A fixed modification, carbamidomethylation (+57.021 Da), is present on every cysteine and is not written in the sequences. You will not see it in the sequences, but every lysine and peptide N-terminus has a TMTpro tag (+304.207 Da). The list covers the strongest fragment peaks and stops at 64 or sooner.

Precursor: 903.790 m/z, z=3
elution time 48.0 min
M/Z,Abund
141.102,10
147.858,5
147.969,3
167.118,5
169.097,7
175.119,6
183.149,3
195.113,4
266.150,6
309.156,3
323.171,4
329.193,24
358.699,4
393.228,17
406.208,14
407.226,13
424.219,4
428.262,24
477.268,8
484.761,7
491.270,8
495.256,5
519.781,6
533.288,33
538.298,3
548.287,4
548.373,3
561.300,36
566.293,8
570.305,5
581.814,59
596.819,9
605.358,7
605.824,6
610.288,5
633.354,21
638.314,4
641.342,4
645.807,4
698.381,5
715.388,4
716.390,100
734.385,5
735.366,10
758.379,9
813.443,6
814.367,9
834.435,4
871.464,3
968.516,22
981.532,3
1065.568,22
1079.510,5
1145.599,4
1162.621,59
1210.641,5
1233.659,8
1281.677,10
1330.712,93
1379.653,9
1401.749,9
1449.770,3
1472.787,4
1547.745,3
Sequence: GDGVT[Phospho]PPAGTAAPAPPPLSQDVPGR
Conf.: 0.99
PTMs: phosphorylation on T5
Chemical formula: C109[13C]7H187N30[15N]2O40P
Calculated mass: 2708.3496 Da
Matched intensity: 77%
Protein match: Histone-lysine N-methyltransferase EHMT2 (EHMT2, Q96KQ7)
Organism: Homo sapiens
Precursor neutral mass: 2708.348 Da
Stretches of unproven order: G1-D2, G3-V4, P6-A8, G9-T10, S19-D21, P23-G24
Ion assignments:
141.102 internal PA-CO
167.118 internal PP-CO
169.097 internal PA
175.119 y1
195.113 internal PP
266.150 internal PPA
323.171 internal PPAG
329.193 y3
424.219 internal PPAGT
428.262 y4
477.268 b2
484.761 y9^2
495.256 internal PPAGTA
533.288 y10^2
581.814 y11^2
605.358 a4
633.354 b4
638.314 internal PPLSQD
716.390 b5-H3PO4
758.379 y7
813.443 b6-H3PO4
814.367 b5
871.464 y8
968.516 y9
981.532 b8-H3PO4
1065.568 y10
1079.510 b8
1145.599 y11-NH3
1162.621 y11
1210.641 b11-H3PO4
1233.659 y12
1281.677 b12-H3PO4
1330.712 y13
1379.653 b12
1401.749 y14
1449.770 b14-H3PO4
1472.787 y15
1547.745 b14

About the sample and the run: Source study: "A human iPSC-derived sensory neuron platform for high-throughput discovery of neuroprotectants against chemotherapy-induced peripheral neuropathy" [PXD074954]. Sample from Homo sapiens. SDS lysis, reduction/alkylation, methanol/chloroform precipitation, Lys-C/trypsin digestion, Fe-NTA phosphopeptide enrichment, TMTpro 18plex labelling, high-pH reversed-phase fractionation into 24 fractions, LC-MS/MS on Orbitrap Ascend. The proteins underwent trypsin digestion. Fragment spectra were generated by HCD and measured on Orbitrap Ascend.